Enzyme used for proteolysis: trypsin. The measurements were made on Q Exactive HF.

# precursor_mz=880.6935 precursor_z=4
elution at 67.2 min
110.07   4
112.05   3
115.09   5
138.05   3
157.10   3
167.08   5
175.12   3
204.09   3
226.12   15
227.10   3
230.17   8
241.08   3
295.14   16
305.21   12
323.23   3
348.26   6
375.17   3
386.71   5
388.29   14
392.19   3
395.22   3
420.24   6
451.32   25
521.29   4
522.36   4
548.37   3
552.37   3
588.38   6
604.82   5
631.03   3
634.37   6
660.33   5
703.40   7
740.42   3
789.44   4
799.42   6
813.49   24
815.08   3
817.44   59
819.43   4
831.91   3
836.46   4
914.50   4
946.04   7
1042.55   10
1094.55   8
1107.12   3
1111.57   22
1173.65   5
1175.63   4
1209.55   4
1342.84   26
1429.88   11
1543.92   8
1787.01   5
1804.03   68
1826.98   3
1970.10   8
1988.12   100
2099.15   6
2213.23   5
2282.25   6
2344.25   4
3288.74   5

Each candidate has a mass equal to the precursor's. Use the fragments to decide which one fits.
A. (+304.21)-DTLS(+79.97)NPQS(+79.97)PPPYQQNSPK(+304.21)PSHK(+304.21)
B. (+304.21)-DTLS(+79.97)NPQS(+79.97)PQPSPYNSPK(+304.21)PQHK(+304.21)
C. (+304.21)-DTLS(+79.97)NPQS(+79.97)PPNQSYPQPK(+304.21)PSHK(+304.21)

Answer: B
b and y ions with a match: 7 for A, 15 for B and 8 for C.

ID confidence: 99%
Fragment annotation: Imm-H 110.07; int(PQ) 226.12; cleaved tag 305.21; int(PYN) 375.17; b1 420.24; y1 451.32; b2 521.29; y2 588.38; y11^3+ 631.03; b3 634.37; b4-H3PO4 703.40; y4 813.49; b5-H3PO4 817.44; y11^2+ 946.04; b7-H3PO4 1042.55; y14^2+ 1107.12; b8-H3PO4 1209.55; y6 1342.84; y7 1429.88; y8 1543.92; y10-NH3 1787.01; y10 1804.03; y12-H2O 1970.10; y12 1988.12; y13-NH3 2099.15; y14 2213.23; y15-H3PO4 2282.25